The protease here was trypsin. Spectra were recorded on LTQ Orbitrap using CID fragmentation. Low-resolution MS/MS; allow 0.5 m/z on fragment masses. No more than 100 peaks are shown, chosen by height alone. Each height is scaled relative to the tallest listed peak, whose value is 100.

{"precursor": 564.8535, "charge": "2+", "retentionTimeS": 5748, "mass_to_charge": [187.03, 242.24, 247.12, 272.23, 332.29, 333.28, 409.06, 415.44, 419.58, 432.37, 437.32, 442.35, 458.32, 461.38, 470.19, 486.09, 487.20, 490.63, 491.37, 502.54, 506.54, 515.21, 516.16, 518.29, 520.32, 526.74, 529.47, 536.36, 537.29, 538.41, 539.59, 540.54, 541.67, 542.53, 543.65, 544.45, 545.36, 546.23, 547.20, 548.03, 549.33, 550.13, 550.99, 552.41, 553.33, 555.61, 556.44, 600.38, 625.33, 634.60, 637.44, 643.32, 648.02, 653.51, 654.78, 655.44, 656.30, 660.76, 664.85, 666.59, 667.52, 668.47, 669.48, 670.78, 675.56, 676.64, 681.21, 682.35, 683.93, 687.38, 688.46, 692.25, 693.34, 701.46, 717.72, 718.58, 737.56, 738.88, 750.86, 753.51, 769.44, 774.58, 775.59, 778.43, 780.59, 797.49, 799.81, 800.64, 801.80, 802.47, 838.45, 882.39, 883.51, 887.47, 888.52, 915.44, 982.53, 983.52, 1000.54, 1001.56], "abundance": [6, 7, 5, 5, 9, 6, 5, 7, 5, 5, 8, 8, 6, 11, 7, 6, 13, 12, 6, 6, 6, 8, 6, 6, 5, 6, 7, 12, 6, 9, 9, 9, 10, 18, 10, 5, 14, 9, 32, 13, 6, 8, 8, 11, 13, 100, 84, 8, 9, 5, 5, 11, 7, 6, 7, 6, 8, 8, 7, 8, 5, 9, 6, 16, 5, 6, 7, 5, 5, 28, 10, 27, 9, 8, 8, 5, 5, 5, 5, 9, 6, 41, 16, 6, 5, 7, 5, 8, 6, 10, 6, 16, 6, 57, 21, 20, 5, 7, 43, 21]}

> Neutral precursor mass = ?
1127.692 Da = 2 × (m/z − 1.00728).

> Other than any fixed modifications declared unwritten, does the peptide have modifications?
None.

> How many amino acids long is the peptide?
Number of residues: 10.

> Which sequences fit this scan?
- KLSILLENAK [99%]

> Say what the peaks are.
* 555.61 = prec-H2O²⁺
* 887.47 = y8
* 1000.54 = y9
* 687.38 = y6
* 888.52 = y8+i
* 1001.56 = y9+i
* 688.46 = y6+i
* 538.41 = b5-NH3
* 332.29 = y3
* 668.47 = b6
* 442.35 = b4
* 797.49 = b7
* 242.24 = b2
* 983.52 = y9-NH3